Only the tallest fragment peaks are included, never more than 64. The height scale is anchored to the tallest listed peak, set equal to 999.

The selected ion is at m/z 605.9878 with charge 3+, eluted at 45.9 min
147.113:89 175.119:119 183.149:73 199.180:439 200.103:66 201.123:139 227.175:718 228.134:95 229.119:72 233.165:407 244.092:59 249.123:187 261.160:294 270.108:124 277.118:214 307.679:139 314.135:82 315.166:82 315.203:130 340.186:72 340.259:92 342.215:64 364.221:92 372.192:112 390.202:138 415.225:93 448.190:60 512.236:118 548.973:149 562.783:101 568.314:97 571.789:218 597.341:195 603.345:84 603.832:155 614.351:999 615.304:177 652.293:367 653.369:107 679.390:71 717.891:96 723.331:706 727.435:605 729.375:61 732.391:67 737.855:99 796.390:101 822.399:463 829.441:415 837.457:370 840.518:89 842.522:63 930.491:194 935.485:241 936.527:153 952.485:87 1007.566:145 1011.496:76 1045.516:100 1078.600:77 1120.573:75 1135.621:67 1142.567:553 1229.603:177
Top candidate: IFVGGLSPDTPEEK[Carboxymethyl]IR
P(correct): 70%
Alternative assignments: none
Peak labels:
y1	175.12
y4	603.35
y5	732.39
y6	829.44
y6^2+	415.23
y7	930.49
y8	1045.52
y9	1142.57
y9^2+	571.79
y10	1229.60
y10^2+	615.30
b2	261.16
y9-18^2+	562.78
b3-18	342.22
a2	233.17
internal GGL	228.13
internal PDT	314.14
internal GGLS	315.17

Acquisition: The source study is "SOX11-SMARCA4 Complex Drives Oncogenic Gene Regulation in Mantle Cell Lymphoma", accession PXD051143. The sample was prepared from Homo sapiens. Sample details: strain: JVM2; material: nuclear protein extract; genotype: BioID2 only (control); treatment: doxycycline 0.1 ug/mL and biotin 50 uM; time: 24 h; extract: streptavidin pull-down of biotinylated proteins. Cleaved with trypsin. Instrument: Orbitrap Fusion Lumos; fragmentation: HCD.